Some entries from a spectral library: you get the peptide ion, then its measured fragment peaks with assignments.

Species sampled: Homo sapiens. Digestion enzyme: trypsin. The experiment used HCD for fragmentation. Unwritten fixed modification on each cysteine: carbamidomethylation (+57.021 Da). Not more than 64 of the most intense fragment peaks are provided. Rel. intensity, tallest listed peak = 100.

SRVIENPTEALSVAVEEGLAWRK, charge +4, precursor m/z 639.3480
102.056 14 imm. E
110.072 7
120.081 100
129.103 18 y1-H2O
130.087 12 y1-NH3
136.076 39
143.118 10 internal VA-CO
147.113 17 y1
159.113 7
171.077 12
171.113 23 internal VA
181.097 8
186.092 7
201.087 7 internal EA
201.123 10 internal LS
219.081 8
249.124 35
258.145 21 internal SVA
276.156 9
277.119 20
417.729 10
426.240 15
426.736 7
440.239 13 b8-H2O(2+)
456.293 9 b4
485.756 7 y8-H2O(2+)
489.298 7 y3
504.759 12 b9-H2O(2+)
540.277 10 b10-H2O(2+)
544.298 8 y9(2+)
560.333 14 y4
567.331 7 b5-H2O
579.818 13 y10(2+)
585.338 25 b5
619.337 7 y17(3+)
629.352 16 y11(2+)
630.589 7
631.332 16
634.846 12 precursor-H2O(4+)
635.095 13 precursor-NH3(4+)
659.009 32
660.365 7
672.867 30 y12(2+)
680.865 9
682.352 9 b6-NH3
695.384 15
699.380 67 b6
725.394 7 b14-H2O(2+)
729.410 17 y13(2+)
730.435 23 y6
731.449 7
764.929 15 y14(2+)
807.434 12
820.443 9 y15-H2O(2+)
829.451 23 y15(2+)
837.441 10
842.421 9
850.434 22
858.449 7
859.474 19 y7
970.502 16
988.520 26 y8
1087.587 13 y9
1158.627 13 y10
Probability: 99%

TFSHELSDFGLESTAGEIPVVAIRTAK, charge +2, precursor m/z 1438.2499
110.072 18 imm. H
127.792 9
242.727 9
260.046 7
354.140 8 internal SHE
475.297 17 y4
583.648 10
588.382 11 y5
602.257 49 b5
659.420 34 y6
697.332 14 b6-H2O
715.337 37 b6
716.351 11
759.489 11
826.512 13
873.743 9
917.411 52 b8
918.398 17
954.606 100 y9
955.621 67
1064.457 29 b9
1067.677 17 y10
1234.565 12 b11
1253.757 12 y12
1271.165 10
1314.178 12 y25(2+)
1363.604 15 b12
1365.680 11
1417.220 15
1420.721 10
1425.827 9 y14
1429.237 15 precursor-H2O(2+)
1429.749 65 precursor-NH3(2+)
1430.216 41
1451.616 10
1921.833 30
1959.066 31 y19
Probability: 99%

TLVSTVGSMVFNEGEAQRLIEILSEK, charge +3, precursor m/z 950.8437
101.072 5 imm. Q
104.053 3 imm. M
120.081 4 imm. F
129.103 5 y1-H2O
130.087 4 y1-NH3
143.118 3
147.113 6 y1
171.076 3
173.129 4 internal TV-CO
183.113 2 internal TV-H2O
187.109 7 internal VS
187.145 96 a2
201.124 3 internal TV
215.140 100 b2
252.135 6
258.091 3
258.145 5 y2-H2O
269.186 5
270.145 13 internal VST-H2O
276.155 4 y2
284.161 2
288.156 2 internal VST
296.197 7 b3-H2O
314.208 21 b3
327.167 3
363.188 15 y3
367.198 5
369.214 3
371.194 2
383.231 5 b4-H2O
385.208 6
401.241 4 b4
413.278 5
448.257 5
458.263 3 y4-H2O
466.267 16
476.273 10 y4
484.277 13 b5-H2O
502.289 3 b5
565.336 7
583.347 6 b6-H2O
589.358 6 y5
718.401 6 y6
743.423 3 y13(2+)
864.963 5 y15(2+)
938.495 14 y16(2+)
988.031 11 y17(2+)
1053.553 7 y18(2+)
1054.053 10 y18(2+) M+1
1097.068 9 y19(2+)
1097.567 14 y19(2+) M+1
1116.575 2 y20-H2O(2+)
1117.073 4 y20-NH3(2+)
1125.578 45 y20(2+)
1175.114 11 y21(2+)
1175.613 20 y21(2+) M+1
1225.645 6 y22(2+)
1227.116 3
1251.639 4
1260.653 3
1269.164 16 y23(2+)
1269.654 30 y23(2+) M+1
1318.697 6 y24(2+)
1319.189 13 y24(2+) M+1
Probability: 99%

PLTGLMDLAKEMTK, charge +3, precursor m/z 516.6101
110.071 5
120.081 14
129.102 25 y1-H2O
130.086 13 y1-NH3
133.086 4
143.118 5
147.113 19 y1
159.077 5 internal TG
175.119 3
183.149 100 a2
185.128 4 internal LA
187.144 6 internal LT-CO
195.088 3
199.181 4
200.139 4 internal AK
201.124 4
210.185 7
211.143 39 b2
215.139 6 internal LT
229.154 6
240.135 4
248.161 14 y2
254.150 4 internal LTG-H2O
272.161 24 internal LTG
300.161 3
311.168 3
360.159 7 internal LMD
379.201 13 y3
402.011 3
405.874 4
410.732 17 y7(2+)
471.254 5
482.300 6 b5
493.837 8
500.238 4
508.244 16 y4
510.941 8 precursor-NH3(3+)
518.225 4
520.323 8
533.767 16 y9(2+)
590.306 5 y10(2+)
618.818 25 y11(2+)
627.358 5
636.337 18 y5
660.333 5 y12-H2O(2+)
669.342 60 y12(2+)
674.335 5
686.375 6
688.335 5
707.371 41 y6
717.377 6 y13-NH3(2+)
725.889 13 y13(2+)
726.385 14 y13(2+) M+1
728.365 20 b7
750.917 4
815.440 5
819.379 4
820.459 7 y7
822.441 5
935.484 33 y8
1066.521 33 y9
1067.539 17
1090.555 5
1236.639 5 y11
Probability: 99%

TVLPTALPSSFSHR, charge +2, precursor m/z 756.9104
101.071 11
102.055 3
110.071 6 imm. H
120.081 8 imm. F
129.102 13
130.065 4
130.086 3
133.043 3
136.075 10
147.113 4
159.091 5
169.133 4
171.112 6 internal PT-CO
173.128 28 a2
175.119 10 y1
181.097 6 internal PT-H2O
183.149 2
185.165 3
197.128 5
199.107 8 internal PT
201.123 58 b2
215.139 2
225.098 2 internal SH
226.118 10
242.150 2
244.166 2
249.160 3
252.133 11 internal PTA-H2O
270.145 24 internal PTA
275.080 3
312.189 2 internal LPT
314.206 7 b3
325.186 8
355.233 16
365.216 3
383.228 21 internal LPTA
399.207 2 y3
409.199 5 y7(2+)
424.255 3
468.318 2
496.315 3
565.333 4 b6-H2O
583.345 3 b6
600.311 19 y11(2+)
656.851 5 y12(2+)
706.891 4
720.339 4 y6
738.341 2
739.334 2
799.385 3 y7-H2O
800.370 4 y7-NH3
817.393 100 y7
867.396 3
900.515 10
930.478 18 y8
1001.525 13 y9
1088.593 10
1102.564 10 y10
1139.562 2
1181.602 4 y11-H2O
1187.663 5
1199.615 51 y11
1312.706 3 y12
1315.718 3
Probability: 99%